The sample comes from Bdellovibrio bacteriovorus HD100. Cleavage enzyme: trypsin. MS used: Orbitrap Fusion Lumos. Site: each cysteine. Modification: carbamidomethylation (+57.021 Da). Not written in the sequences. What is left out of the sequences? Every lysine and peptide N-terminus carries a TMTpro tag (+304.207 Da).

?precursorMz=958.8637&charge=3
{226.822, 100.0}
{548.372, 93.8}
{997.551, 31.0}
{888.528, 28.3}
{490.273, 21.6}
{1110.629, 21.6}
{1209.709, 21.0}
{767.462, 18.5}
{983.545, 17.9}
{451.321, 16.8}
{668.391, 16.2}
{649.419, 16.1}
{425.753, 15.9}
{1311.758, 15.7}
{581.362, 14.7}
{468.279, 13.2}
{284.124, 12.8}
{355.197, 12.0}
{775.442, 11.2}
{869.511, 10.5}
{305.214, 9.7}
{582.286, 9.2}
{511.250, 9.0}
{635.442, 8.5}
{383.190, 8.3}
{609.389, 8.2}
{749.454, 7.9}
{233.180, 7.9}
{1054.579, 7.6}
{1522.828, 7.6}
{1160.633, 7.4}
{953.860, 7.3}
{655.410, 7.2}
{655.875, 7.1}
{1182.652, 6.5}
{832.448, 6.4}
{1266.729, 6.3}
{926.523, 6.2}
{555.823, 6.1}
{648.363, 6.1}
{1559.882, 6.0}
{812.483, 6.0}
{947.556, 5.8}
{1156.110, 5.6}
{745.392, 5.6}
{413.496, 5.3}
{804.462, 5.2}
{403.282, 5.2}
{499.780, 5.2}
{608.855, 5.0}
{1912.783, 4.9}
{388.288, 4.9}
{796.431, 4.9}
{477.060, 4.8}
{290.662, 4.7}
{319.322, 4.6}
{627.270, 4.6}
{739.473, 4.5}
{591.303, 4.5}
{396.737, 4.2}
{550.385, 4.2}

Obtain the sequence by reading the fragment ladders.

From precursor m/z 958.8637 and charge 3+, the neutral mass comes to 2873.569 Da.

y ladder, starting at 19.018 for water plus a proton, read from the C-terminus:
y1 451.321: +432.303 = K(+304.21)
y2 548.372: +97.051 = P
y3 649.419: +101.047 = T
y4 812.483: +163.064 = Y
y5 869.511: +57.028 = G
y6 926.523: +57.012 = G
y7 983.545: +57.022 = G
y8 1054.579: +71.034 = A
y9 1182.652: +128.073 = Q
Subtract the last y ion from the whole peptide (MH+): 1691.92 = residues not identified by this step

Starting from a proton (1.007), the b series reads from the N-terminus:
b1 468.279: +467.272 = Y with the terminal +304.21
b2 581.362: +113.083 = L/I
b3 668.391: +87.029 = S
b4 767.462: +99.071 = V
b6 997.551: +230.089 = a gap (could be E + T, or M + V, in either order)
b7 1110.629: +113.078 = L/I
b8 1209.709: +99.080 = V

Given the precursor mass, the b ion at 1209.709 and the y ion at 1182.652 break bonds that are 483.22 apart: residues not identified by this step

That gives YLSV{230.089}LV{483.22}QAGGGYTPK; these steps do not settle the rest. I and L are not distinguished.

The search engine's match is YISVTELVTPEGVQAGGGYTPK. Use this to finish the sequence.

230.089: TE, 230.090 by calculation
483.22: TPEGV, 483.233 by calculation
Total: 2873.567 Da calculated, 2873.569 Da from the precursor.

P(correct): 0.99
What each peak is: 284.124 [internal-PEG] | 305.214 [whole tag] | 383.190 [internal-PEGV] | 451.321 [y1] | 468.279 [b1] | 511.250 [internal-PEGVQ] | 548.372 [y2] | 581.362 [b2] | 582.286 [internal-PEGVQA] | 649.419 [y3] | 668.391 [b3] | 749.454 [b4-H2O] | 767.462 [b4] | 812.483 [y4] | 869.511 [y5] | 926.523 [y6] | 983.545 [y7] | 997.551 [b6] | 1054.579 [y8] | 1110.629 [b7] | 1182.652 [y9] | 1209.709 [b8]